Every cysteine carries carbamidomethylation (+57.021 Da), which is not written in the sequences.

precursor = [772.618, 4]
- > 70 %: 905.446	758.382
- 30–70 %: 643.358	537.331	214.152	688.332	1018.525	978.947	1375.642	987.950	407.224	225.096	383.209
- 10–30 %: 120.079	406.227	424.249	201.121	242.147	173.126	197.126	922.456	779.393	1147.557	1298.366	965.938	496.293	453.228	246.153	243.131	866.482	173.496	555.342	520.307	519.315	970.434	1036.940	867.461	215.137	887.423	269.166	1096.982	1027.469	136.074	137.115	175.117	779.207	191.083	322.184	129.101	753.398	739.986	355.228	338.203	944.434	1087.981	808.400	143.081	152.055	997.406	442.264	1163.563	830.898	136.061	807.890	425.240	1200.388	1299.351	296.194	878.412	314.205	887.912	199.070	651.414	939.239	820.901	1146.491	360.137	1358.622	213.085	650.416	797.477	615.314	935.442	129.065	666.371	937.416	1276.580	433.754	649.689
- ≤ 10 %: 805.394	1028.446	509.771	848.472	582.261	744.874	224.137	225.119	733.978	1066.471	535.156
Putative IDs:
#1 QIISILESMSNDTS[+79.9663]LPDK[+8.0142]CNSFLHNK[+8.0142] [0.70]
#2 QIISILESMSNDT[+79.9663]SLPDK[+8.0142]CNSFLHNK[+8.0142] [0.25]
The doubt is over which residue is modified.
Source protein: Mitogen-activated protein kinase kinase kinase 20 (MAP3K20, Q9NYL2)
Residues: 255-280
Peaks accounted for (best match):
imm(F): 120.079
y1-H2O: 137.115
a2: 214.152
b2-H2O: 224.137
b2-NH3: 225.119
b2: 242.147
y2: 269.166
internal IIS-H2O: 296.194
internal IIS: 314.205
b3-NH3: 338.203
b3: 355.228
y3: 406.227
b4-H2O: 424.249
b4-NH3: 425.240
b4: 442.264
y4: 519.315
b5-H2O: 537.331
b5: 555.342
b6-H2O: 650.416
b6-NH3: 651.414
y5: 666.371
y11++: 688.332
y12++: 744.874
y6: 753.398
y13-H3PO4++: 779.393
b7: 797.477
b8-H2O: 866.482
y7: 867.461
y15-H3PO4++: 887.423
y15-H3PO4++ 13C: 887.912
y16-H3PO4++: 944.434
y17-H3PO4++: 987.950
y8: 1027.469
y17-NH3++: 1028.446
y17++: 1036.940
y19-H3PO4++: 1096.982
y9: 1163.563
y11-NH3: 1358.622
y11: 1375.642

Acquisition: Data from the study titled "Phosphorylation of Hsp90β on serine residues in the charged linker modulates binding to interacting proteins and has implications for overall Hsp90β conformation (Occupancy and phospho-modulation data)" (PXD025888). This sample is of Homo sapiens origin. Run on Orbitrap Fusion.